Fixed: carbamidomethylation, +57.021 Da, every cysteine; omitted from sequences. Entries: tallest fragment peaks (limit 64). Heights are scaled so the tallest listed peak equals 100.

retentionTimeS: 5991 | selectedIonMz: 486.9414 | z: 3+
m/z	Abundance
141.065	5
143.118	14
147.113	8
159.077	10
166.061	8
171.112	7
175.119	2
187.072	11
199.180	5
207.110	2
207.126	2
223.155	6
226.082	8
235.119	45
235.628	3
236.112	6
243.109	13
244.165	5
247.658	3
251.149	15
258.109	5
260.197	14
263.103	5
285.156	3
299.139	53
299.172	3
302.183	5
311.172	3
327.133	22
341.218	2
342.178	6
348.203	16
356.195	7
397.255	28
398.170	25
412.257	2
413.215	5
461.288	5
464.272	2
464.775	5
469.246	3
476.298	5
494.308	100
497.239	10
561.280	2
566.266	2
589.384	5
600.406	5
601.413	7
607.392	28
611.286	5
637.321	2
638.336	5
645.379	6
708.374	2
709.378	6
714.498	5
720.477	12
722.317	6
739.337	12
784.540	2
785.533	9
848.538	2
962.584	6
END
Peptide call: YYAVNQIIPHLK (near certain)
Modified residues: none | Theoretical neutral mass: 1457.8031 Da | Error: -0.5 ppm | Share of listed intensity explained: 76% | Bonds covered: 10 of 11 | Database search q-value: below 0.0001 | Organism: Bdellovibrio bacteriovorus | Residues the ladder does not order: none
Assignments:
m/z 143.12: int(AV-28)
m/z 147.11: y1
m/z 171.11: int(AV)
m/z 207.13: int(PH-28)
m/z 223.16: int(HL-28)
m/z 235.12: int(PH)
m/z 243.11: int(NQ)
m/z 247.66: y4(2+)
m/z 251.15: int(HL)
m/z 260.20: y2
m/z 285.16: int(AVN)
m/z 299.14: a2
m/z 327.13: b2
m/z 342.18: int(VNQ)
m/z 348.20: int(IPH)
m/z 356.20: int(NQI)
m/z 397.26: y3
m/z 398.17: b3
m/z 413.22: int(AVNQ)
m/z 461.29: int(IIPH)
m/z 469.25: a4
m/z 476.30: y4-18
m/z 494.31: y4
m/z 497.24: b4
m/z 607.39: y5
m/z 611.29: b5
m/z 720.48: y6
m/z 722.32: b6-17
m/z 739.34: b6
m/z 848.54: y7
m/z 962.58: y8

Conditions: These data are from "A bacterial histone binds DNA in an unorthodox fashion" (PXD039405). Recorded for this sample: organism: Bdellovibrio bacteriovorus; material: cells; extract: whole cell extract; method: Q Exactive, HCD, 120 min gradient. Digestion: trypsin. Which fragmentation method? HCD.